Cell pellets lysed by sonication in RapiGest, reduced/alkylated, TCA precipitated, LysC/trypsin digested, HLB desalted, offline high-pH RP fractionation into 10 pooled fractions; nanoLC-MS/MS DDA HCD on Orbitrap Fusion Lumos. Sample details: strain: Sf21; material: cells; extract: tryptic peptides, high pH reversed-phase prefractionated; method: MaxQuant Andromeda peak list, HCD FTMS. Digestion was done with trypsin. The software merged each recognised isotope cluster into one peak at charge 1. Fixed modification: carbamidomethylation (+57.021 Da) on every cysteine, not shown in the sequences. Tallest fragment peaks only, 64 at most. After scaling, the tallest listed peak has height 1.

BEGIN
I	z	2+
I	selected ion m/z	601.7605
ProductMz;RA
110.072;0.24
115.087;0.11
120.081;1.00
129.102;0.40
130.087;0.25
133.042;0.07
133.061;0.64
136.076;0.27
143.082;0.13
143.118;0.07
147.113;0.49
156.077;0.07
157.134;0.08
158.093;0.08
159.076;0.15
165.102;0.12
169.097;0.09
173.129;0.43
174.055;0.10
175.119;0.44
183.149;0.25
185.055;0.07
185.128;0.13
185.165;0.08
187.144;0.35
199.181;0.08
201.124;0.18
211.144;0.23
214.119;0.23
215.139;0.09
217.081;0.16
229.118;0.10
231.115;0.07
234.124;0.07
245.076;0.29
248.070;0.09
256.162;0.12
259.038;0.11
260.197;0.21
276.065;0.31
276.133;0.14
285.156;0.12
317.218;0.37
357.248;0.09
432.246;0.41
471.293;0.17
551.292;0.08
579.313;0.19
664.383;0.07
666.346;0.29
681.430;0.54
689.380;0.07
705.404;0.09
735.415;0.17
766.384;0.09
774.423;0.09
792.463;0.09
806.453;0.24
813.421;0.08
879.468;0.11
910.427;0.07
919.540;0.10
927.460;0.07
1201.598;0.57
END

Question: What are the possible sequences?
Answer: DCNFSFN(+0.98)GLK [99%]

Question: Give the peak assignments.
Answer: 120.08 [imm. F] | 147.11 [y1] | 432.25 [y4] | 129.10 [y1-H2O] | 317.22 [y3] | 276.07 [b2] | 666.35 [y6] | 130.09 [y1-NH3] | 260.20 [y2] | 579.31 [y5] | 248.07 [a2] | 813.42 [y7] | 910.43 [y8-NH3] | 927.46 [y8] | 133.04 [imm. C(cam)]